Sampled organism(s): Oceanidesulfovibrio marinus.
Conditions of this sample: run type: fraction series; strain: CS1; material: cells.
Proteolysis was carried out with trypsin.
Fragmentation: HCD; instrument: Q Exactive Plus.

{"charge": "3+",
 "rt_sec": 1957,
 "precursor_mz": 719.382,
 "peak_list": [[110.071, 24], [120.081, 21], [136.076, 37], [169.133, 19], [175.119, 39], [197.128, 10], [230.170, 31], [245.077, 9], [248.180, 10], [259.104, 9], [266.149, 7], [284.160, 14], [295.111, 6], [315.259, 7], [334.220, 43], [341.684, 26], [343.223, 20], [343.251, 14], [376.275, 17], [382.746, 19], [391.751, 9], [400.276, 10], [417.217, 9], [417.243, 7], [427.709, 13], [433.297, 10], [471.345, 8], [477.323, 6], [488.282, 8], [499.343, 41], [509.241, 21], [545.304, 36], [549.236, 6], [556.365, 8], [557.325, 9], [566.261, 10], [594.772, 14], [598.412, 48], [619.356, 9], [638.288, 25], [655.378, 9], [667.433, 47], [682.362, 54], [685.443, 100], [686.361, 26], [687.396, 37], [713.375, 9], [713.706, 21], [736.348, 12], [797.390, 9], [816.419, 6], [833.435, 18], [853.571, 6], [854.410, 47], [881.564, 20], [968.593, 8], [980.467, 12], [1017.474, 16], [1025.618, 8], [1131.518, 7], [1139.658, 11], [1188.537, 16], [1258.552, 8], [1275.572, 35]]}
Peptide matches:
1. (+229.16)-IGVVSPVSGNYGDHGALER | very high, 99%
Modified residues: a TMT 6/10/11-plex tag on the N-terminus | Formula: C91[13C]4H151N26[15N]O30 | Precursor neutral mass: 2155.124 Da | Order not fixed by the main ion series: P6-V7, L17-E18
Annotated peaks: 110.071 immonium H, 136.076 immonium Y, 169.133 internal-PV-CO, 175.119 y1, 197.128 internal-PV, 230.170 intact tag, 259.104 internal-SGN, 266.149 internal-VSP-H2O, 284.160 internal-VSP, 315.259 a1, 341.684 y6++, 343.251 b1, 400.276 b2, 417.243 y3, 427.709 y8++, 471.345 a3, 488.282 y4, 499.343 b3, 509.241 y9++, 545.304 y5, 566.261 y10++, 594.772 y11++, 598.412 b4, 638.288 y12++, 667.433 b5-H2O, 682.362 y6, 685.443 b5, 713.375 prec-H2O+++, 713.706 prec-NH3+++, 736.348 y14++, 797.390 y7, 853.571 a7, 854.410 y8, 881.564 b7, 968.593 b8, 1017.474 y9, 1025.618 b9, 1131.518 y10, 1139.658 b10, 1188.537 y11, 1258.552 y12-NH3, 1275.572 y12